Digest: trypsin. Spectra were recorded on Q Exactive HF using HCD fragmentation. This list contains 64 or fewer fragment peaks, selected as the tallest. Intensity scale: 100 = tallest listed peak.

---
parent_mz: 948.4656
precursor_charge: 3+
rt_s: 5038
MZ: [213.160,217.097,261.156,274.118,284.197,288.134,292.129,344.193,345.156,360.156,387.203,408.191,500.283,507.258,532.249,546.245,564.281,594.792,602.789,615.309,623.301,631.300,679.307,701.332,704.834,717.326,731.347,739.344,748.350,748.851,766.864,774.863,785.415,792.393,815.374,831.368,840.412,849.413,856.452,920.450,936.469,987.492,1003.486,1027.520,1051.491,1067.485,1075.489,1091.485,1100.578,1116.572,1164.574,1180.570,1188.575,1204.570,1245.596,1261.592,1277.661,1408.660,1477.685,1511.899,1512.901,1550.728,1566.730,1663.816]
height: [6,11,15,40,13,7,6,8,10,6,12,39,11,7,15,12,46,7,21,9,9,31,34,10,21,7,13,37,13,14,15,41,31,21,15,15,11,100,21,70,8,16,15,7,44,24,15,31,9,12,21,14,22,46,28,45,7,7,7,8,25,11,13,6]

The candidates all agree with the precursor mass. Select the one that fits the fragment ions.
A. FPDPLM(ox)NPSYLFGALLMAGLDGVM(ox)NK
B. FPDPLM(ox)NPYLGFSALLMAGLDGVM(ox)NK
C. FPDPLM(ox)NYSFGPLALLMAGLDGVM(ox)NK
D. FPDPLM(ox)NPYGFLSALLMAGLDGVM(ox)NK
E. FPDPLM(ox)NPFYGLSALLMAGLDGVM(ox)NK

Answer: B, FPDPLM(ox)NPYLGFSALLMAGLDGVM(ox)NK.

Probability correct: 85%
Lower-ranked matches: PFDPLM(ox)NPYLGFSALLMAGLDGVM(ox)NK, 15%
Assignments (first sequence): 261.156 [y2] | 408.191 [y3] | 507.258 [y4] | 564.281 [y5] | 679.307 [y6] | 792.393 [y7] | 849.413 [y8] | 920.450 [y9] | 1051.491 [y10] | 1164.574 [y11] | 1277.661 [y12] | 360.156 [b3] | 717.326 [b6] | 831.368 [b7] | 1091.485 [b9] | 1204.570 [b10] | 1261.592 [b11] | 1408.660 [b12] | 1566.730 [b14] | 344.193 [y3-CH4SO] | 500.283 [y5-CH4SO] | 615.309 [y6-CH4SO] | 785.415 [y8-CH4SO] | 856.452 [y9-CH4SO] | 987.492 [y10-CH4SO] | 1100.578 [y11-CH4SO] | 1477.685 [b13-H2O] | 274.118 [internal-GFS-H2O] | 292.129 [internal-GFS]